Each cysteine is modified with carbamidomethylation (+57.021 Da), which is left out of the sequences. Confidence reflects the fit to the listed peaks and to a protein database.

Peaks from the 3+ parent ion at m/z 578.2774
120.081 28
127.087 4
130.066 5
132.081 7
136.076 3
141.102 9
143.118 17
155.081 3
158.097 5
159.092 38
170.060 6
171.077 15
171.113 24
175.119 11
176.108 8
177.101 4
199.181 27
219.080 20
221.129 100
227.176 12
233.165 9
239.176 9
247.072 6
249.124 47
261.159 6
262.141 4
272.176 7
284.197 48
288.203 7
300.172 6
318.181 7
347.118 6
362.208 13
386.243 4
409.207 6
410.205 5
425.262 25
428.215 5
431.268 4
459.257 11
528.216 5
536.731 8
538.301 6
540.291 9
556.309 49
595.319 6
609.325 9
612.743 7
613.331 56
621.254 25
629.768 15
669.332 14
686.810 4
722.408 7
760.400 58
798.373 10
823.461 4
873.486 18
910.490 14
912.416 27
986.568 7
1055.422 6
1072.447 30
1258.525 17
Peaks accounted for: 175.119 [y1 +R] | 288.203 [y2 +L] | 425.262 [y3 +H] | 540.291 [y4 +D] | 669.332 [y5 +E] | 798.373 [y6 +E] | 912.416 [y7 +N] | 1072.447 [y8 +C] | 536.731 [y8^2] | 1258.525 [y9 +W] | 629.768 [y9^2] | 249.124 [b2 +TF] | 362.208 [b3 +L] | 1055.422 [y8-NH3] | 528.216 [y8-NH3^2] | 621.254 [y9-NH3^2] | 221.129 [a2] | 199.181 [internal LI-CO] | 227.176 [internal LI] | 233.165 [internal FL-CO] | 261.159 [internal FL] | 272.176 [internal IW-CO] | 300.172 [internal IW] | 347.118 [internal WC] | 120.081 [immonium F] | 159.092 [immonium W]
Assignment: TFLIWCNEEDHLR - 99%
PTMs: only the fixed ones
Formula: C77H113N21O23S
Matched intensity: 51%
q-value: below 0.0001
Order taken from the database: T1-F2
Probably co-isolated: GILLFGPPGTGK, 2+, precursor 578.84. Ions: 171.113 [b2] | 284.197 [b3] | 459.257 [y5] | 556.309 [y6] | 613.331 [y7] | 760.400 [y8] | 873.486 [y9] | 986.568 [y10]

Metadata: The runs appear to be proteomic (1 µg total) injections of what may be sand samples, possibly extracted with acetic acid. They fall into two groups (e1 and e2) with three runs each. The enzyme used for digestion was trypsin. The peptide ions were fragmented by HCD.